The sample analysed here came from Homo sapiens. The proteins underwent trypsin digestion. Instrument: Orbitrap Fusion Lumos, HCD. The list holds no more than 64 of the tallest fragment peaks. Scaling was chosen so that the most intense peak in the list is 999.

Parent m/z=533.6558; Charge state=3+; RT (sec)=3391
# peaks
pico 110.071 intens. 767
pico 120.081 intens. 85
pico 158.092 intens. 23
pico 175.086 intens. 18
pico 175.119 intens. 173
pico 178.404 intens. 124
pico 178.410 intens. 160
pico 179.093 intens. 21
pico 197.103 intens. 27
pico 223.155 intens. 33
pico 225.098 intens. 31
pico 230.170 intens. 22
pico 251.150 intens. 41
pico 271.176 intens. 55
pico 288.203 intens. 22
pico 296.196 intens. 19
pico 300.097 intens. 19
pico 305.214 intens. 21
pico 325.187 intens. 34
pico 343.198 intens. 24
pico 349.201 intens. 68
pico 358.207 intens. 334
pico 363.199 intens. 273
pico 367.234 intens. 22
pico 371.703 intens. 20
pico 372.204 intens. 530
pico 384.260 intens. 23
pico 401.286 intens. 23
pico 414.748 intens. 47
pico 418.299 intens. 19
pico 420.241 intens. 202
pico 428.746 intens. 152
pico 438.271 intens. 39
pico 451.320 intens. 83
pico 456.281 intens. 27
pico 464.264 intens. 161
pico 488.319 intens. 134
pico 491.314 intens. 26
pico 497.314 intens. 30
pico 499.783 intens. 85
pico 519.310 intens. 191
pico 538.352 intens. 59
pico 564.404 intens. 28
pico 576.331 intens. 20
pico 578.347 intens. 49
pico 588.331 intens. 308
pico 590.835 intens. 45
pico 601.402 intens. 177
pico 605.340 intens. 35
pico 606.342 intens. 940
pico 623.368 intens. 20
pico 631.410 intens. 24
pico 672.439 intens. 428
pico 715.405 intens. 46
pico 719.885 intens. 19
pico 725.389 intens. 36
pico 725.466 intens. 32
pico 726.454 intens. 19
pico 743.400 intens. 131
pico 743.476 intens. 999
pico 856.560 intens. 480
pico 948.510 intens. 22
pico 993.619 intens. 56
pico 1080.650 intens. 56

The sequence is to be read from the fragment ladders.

Precursor m/z 533.6558, charge 3+, neutral mass 1597.946 Da.

The y series is read from the C-terminus and starts from water plus a proton (19.018):
y1 175.119: +156.101 = R
y2 288.203: +113.084 = L/I
y3 401.286: +113.083 = L/I
y4 488.319: +87.033 = S
y5 601.402: +113.083 = L/I
y6 672.439: +71.037 = A
y7 743.476: +71.037 = A
y8 856.560: +113.084 = L/I
y9 993.619: +137.059 = H
y10 1080.650: +87.031 = S
Delta (MH+ - last y): 518.30 = a gap (could be D + V, after taking off the terminal +304.21, in either order)

b ladder, read from the N-terminal end, beginning with a proton (1.007):
b1 420.241: +419.234 = D with the terminal +304.21
b2 519.310: +99.069 = V
b3 606.342: +87.032 = S
b4 743.400: +137.058 = H

We match the spectrum to (+304.21)-DVSHLAALSLLR, calculated mass 1597.948 Da. The steps do not tell L from I, so the letters chosen there are not shown by the ladders.

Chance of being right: 0.99
Identified fragments: y1 (175.12) | y2 (288.20) | y3 (401.29) | y4 (488.32) | y5 (601.40) | y6 (672.44) | y7 (743.48) | y8 (856.56) | y9 (993.62) | y9²⁺ (497.31) | y10 (1080.65) | b1 (420.24) | b2 (519.31) | b3 (606.34) | b4 (743.40) | b4²⁺ (372.20) | b5²⁺ (428.75) | b6²⁺ (464.26) | b7²⁺ (499.78) | y1-NH3 (158.09) | y2-NH3 (271.18) | y3-NH3 (384.26) | y7-H2O (725.47) | y7-NH3 (726.45) | b3-H2O (588.33) | b4-H2O (725.39) | b4-H2O²⁺ (363.20) | b9-H2O²⁺ (590.84) | a2 (491.31) | a3 (578.35) | a4 (715.41) | internal SH-CO (197.10) | internal HL-CO (223.16) | internal SH (225.10) | internal HL (251.15) | internal AALS (343.20) | imm(H) (110.07) | whole tag (305.21)